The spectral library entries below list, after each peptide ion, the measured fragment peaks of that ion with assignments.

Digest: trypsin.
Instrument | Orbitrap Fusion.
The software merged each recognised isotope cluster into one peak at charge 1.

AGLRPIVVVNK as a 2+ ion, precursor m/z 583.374
101.071 / 10.2 a2
127.087 / 5.2
129.102 / 100.0 y1-H2O
130.086 / 33.9 y1-NH3
133.060 / 6.1
136.076 / 15.8
144.047 / 4.5
147.113 / 47.9 y1
160.043 / 18.1
169.097 / 6.0
175.120 / 10.7
176.020 / 9.4
178.054 / 50.6
186.125 / 12.0
187.090 / 6.3
187.108 / 20.4
209.090 / 13.8
210.025 / 34.0
211.025 / 4.7
212.020 / 6.7
214.119 / 5.3
215.140 / 9.6
217.082 / 16.4
220.947 / 25.7
226.118 / 28.8
227.101 / 10.1
228.134 / 5.2
243.136 / 10.6
244.129 / 20.5 y2-NH3
261.156 / 57.4 y2
360.225 / 15.1 y3
368.192 / 13.2
380.282 / 5.0
398.253 / 10.8 b4
423.202 / 4.7
467.211 / 8.4
609.343 / 13.9
614.350 / 12.9
707.455 / 46.7 b7
778.530 / 20.4 a8
806.521 / 60.1 b8
877.588 / 21.2
878.610 / 11.5
905.588 / 24.9 b9
953.491 / 10.5
1019.623 / 30.3 b10
1076.671 / 5.5
1165.740 / 29.2 p
Confidence in the match: 0.99